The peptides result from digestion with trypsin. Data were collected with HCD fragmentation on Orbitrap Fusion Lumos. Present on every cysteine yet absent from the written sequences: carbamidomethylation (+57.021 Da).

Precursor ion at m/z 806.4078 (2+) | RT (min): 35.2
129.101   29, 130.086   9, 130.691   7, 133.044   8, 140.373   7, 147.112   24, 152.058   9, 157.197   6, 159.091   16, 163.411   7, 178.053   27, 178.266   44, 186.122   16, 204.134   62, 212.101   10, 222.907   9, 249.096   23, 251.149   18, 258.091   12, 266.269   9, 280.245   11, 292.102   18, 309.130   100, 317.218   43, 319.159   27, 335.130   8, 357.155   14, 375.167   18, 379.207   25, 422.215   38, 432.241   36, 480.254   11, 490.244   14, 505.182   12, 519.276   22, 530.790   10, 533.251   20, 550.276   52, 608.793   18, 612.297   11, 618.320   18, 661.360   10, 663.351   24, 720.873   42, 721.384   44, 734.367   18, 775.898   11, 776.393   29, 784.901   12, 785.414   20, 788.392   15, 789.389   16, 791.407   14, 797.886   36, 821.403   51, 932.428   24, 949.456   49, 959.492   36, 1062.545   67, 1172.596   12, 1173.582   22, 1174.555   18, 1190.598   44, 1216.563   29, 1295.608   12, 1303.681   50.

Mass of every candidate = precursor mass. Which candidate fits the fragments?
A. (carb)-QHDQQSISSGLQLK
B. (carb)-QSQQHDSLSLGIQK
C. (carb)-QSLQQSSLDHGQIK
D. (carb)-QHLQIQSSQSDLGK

Option: D; peptide: (carb)-QHLQIQSSQSDLGK. Series b and y, matched ions: 4 for A, 2 for B, 2 for C and 18 for D.

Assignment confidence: probable, 85%
Peak identities:
y1	147.112
y2	204.134
y3	317.218
y4	432.241
y5	519.276
y7	734.367
y8	821.403
y9	949.456
y10	1062.545
y11	1190.598
y12	1303.681
y13++	720.873
b2	309.130
b3	422.215
b4	550.276
b5	663.351
b6	791.407
b11	1295.608
y1-H2O	129.101
y1-NH3	130.086
y2-H2O	186.122
y9-NH3	932.428
y11-H2O	1172.596
y11-NH3	1173.582
b2-NH3	292.102
b4-NH3	533.251
precursor-NH3++	797.886
internal-HL	251.149
internal-HLQ	379.207